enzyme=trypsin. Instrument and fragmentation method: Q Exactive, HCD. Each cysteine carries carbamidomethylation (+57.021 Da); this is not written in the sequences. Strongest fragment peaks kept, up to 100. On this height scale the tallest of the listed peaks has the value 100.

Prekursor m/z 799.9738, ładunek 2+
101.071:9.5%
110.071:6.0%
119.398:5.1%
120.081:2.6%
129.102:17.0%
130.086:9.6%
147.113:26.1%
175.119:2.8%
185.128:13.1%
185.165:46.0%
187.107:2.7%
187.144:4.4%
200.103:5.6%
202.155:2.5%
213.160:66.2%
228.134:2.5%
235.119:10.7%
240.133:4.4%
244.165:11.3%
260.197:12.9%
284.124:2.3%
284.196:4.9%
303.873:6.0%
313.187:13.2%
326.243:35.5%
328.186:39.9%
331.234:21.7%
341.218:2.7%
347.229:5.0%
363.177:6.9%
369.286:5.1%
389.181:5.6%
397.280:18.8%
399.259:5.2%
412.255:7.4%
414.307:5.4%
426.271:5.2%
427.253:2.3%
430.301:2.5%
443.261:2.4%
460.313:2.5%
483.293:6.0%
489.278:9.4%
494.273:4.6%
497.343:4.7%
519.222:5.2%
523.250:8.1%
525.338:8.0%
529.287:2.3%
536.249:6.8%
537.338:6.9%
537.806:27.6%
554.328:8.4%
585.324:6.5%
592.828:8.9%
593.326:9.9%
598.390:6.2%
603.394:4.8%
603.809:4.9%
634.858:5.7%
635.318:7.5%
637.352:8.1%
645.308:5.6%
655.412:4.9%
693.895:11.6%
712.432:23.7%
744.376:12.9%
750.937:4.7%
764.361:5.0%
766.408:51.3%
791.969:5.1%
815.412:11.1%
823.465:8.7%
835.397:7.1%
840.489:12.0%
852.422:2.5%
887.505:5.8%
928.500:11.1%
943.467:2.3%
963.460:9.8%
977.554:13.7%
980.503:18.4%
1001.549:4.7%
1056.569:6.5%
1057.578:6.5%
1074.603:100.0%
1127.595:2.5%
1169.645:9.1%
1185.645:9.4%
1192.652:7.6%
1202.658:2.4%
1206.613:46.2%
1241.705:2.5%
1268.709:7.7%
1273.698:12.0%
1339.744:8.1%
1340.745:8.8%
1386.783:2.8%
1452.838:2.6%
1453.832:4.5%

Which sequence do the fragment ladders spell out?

Precursor m/z 799.9738, charge 2+, neutral mass 1597.933 Da.

y series, reading in from the C-terminus, initial value water plus a proton (19.018):
y1 147.113: +128.095 = K
y2 260.197: +113.084 = L/I
y3 331.234: +71.037 = A
y4 430.301: +99.067 = V
y6 598.390: +168.089 = a gap that may be A + P (this step gives no order)
y7 655.412: +57.022 = G
y8 712.432: +57.020 = G
y9 840.489: +128.057 = Q
y10 977.554: +137.065 = H
y11 1074.603: +97.049 = P
y12 1202.658: +128.055 = Q
y13 1273.698: +71.040 = A
y14 1386.783: +113.085 = L/I
Taking the last y ion from MH+ leaves 212.16 = a gap that may be L/I + V (this step gives no order)

b ladder (N-terminus first), start = proton (1.007):
b2 213.160: +212.153 = a gap that may be L/I + V (this step gives no order)
b3 326.243: +113.083 = L/I
b4 397.280: +71.037 = A
b5 525.338: +128.058 = Q
b(n) 887.505: +362.167 = a gap, left open
b(n) 1001.549: +114.044 = perhaps N, or G + G
b(n) 1169.645: +168.096 = a gap that may be A + P (this step gives no order)
b(n) 1268.709: +99.064 = V
b(n) 1339.744: +71.035 = A
b(n) 1452.838: +113.094 = L/I
MH+ less water exceeds the last b ion by 128.09, corresponding to K

What the steps support is <gap 212.153>LAQPHQGG<gap 168.096>VALK; they leave the rest open. Mass does not tell L from I, so L stands for either.

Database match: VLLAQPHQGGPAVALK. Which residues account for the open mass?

VL accounts for the 212.153 gap (calc. 212.152).
PA accounts for the 168.096 gap (calc. 168.090).
Its calculated mass is 1597.930 Da, and the precursor gives 1597.933.

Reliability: confident
What each peak is: 101.071 -> immonium Q; 110.071 -> immonium H; 129.102 -> y1-18; 130.086 -> y1-17; 147.113 -> y1; 185.128 -> internal LA; 185.165 -> a2; 200.103 -> internal AQ; 213.160 -> b2; 235.119 -> internal PH; 260.197 -> y2; 284.196 -> internal VAL; 313.187 -> internal LAQ; 326.243 -> b3; 331.234 -> y3; 363.177 -> internal QPH; 369.286 -> a4; 397.280 -> b4; 426.271 -> internal LLAQ; 430.301 -> y4; 489.278 -> y10^2; 497.343 -> a5; 525.338 -> b5; 529.287 -> y11-17^2; 537.806 -> y11^2; 585.324 -> b12^2; 593.326 -> y12-17^2; 598.390 -> y6; 634.858 -> b13^2; 637.352 -> y13^2; 655.412 -> y7; 693.895 -> y14^2; 712.432 -> y8; 823.465 -> y9-17; 840.489 -> y9; 887.505 -> b8; 977.554 -> y10; 1001.549 -> b10; 1057.578 -> y11-17; 1074.603 -> y11; 1169.645 -> b12; 1185.645 -> y12-17; 1202.658 -> y12; 1268.709 -> b13; 1273.698 -> y13; 1339.744 -> b14; 1340.745 -> b14 13C; 1386.783 -> y14; 1452.838 -> b15; 1453.832 -> b15 13C